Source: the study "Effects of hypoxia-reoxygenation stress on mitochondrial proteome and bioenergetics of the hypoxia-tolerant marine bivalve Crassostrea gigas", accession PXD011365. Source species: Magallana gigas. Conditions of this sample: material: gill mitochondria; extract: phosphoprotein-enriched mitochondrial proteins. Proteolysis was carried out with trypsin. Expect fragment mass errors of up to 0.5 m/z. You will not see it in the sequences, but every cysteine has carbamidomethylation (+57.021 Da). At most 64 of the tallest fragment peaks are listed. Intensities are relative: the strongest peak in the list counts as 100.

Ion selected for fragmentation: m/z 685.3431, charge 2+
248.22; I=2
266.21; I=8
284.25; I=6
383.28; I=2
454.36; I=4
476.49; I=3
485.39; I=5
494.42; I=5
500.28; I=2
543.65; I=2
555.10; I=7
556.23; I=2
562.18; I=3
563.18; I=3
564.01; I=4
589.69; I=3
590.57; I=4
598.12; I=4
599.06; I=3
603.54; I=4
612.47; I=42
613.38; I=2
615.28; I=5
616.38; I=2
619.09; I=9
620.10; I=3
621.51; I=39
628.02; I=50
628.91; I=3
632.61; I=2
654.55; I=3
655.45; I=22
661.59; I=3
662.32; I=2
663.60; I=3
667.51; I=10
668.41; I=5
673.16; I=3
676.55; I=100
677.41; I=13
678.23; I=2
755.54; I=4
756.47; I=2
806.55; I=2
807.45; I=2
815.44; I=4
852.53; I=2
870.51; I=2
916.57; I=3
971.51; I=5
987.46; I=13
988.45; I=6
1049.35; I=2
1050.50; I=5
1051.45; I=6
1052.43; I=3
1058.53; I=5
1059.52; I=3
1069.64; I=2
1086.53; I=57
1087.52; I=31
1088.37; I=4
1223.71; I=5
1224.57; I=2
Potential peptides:
1. DNNRDTVTAVHK, confident, 99%
Mods: none
Backbone bonds with an ion: 9 of 11
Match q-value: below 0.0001
Marked peaks: 676.55 precursor-H2O²⁺, 1086.53 b10, 628.02 y11²⁺, 612.47 b11²⁺, 1087.52 b10 isotope, 987.46 b9, 619.09 y11-H2O²⁺, 266.21 y2-H2O, 284.25 y2, 988.45 b9 isotope, 615.28 b5, 1058.53 a10, 1223.71 b11, 815.44 b7, 755.54 y7, 454.36 y4, 654.55 y6, 916.57 b8, 616.38 b5 isotope, 383.28 y3, 500.28 b4, 1224.57 b11 isotope, 756.47 y7 isotope, 852.53 y8-H2O